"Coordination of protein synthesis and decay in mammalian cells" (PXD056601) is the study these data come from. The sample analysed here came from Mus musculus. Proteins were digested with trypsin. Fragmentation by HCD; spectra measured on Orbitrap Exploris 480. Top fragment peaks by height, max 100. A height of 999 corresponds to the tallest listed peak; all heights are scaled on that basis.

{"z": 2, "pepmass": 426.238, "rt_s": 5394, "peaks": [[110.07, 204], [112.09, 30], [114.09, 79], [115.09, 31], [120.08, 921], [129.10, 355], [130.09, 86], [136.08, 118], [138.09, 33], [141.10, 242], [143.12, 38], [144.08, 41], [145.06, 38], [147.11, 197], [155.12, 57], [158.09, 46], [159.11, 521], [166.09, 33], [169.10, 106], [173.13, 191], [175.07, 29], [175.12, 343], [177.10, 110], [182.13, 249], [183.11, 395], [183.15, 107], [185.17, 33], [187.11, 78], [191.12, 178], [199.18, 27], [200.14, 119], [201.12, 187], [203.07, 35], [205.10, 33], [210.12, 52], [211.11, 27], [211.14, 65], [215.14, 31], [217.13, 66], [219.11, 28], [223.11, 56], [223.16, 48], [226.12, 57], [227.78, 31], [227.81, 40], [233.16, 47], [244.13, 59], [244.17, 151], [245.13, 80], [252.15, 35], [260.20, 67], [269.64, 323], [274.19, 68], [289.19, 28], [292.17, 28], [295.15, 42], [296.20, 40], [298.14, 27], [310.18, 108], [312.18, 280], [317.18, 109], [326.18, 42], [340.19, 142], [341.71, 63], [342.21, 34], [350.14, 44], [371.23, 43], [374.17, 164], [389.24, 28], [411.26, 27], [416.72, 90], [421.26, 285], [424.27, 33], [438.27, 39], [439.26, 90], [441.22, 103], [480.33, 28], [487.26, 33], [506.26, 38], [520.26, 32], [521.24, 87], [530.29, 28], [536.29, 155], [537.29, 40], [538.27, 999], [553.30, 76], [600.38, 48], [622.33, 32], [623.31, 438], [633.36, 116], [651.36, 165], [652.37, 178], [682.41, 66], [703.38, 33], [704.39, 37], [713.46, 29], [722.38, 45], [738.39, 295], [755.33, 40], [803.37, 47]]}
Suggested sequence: LSLPEHR - near certain
Modified residues: none; Formula: C37H62N12O11; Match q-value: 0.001; Measured neutral mass: 850.461 Da; Cleavage: one end was not made by the enzyme; Order not fixed by the main ion series: none
Identified fragments: imm H (110.07), imm R-NH3 (112.09), y1-NH3 (158.09), a2 (173.13), y1 (175.12), b2-H2O (183.11), b2 (201.12), y4^2 (269.64), y2-NH3 (295.15), b3-H2O (296.20), y2 (312.18), y5^2 (326.18), LPE internal (340.19), b4 (411.26), y3 (441.22), y4-H2O (520.26), y4-NH3 (521.24), y4 (538.27), y5 (651.36), y6 (738.39)